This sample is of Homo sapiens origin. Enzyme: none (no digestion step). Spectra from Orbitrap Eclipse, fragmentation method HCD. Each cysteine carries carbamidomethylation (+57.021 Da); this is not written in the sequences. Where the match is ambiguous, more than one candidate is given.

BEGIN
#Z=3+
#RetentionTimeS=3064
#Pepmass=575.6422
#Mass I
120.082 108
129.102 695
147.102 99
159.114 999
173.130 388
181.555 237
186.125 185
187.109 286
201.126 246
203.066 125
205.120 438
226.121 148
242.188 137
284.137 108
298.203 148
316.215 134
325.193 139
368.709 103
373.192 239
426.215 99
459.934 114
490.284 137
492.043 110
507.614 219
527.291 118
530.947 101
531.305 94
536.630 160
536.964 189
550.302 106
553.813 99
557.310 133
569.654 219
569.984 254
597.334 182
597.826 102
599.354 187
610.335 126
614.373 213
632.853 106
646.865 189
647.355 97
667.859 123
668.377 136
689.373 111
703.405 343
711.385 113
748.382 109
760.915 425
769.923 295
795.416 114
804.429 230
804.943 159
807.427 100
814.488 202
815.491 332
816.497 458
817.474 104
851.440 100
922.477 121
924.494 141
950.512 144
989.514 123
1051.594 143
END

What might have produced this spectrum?
SVGKGAVHDVKDVLDSV (secure)

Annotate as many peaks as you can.
y2 205.120 | y9 989.514 | y15++ 769.923 | b2 187.109 | b7 599.354 | b8++ 368.709 | b9 851.440 | b9++ 426.215 | b10 950.512 | b13++ 646.865 | b14++ 703.405 | b15++ 760.915 | b16++ 804.429 | b3-H2O 226.121 | b16-H2O++ 795.416 | a2 159.114 | p-H2O+++ 569.654 | p-H2O+++ 13C 569.984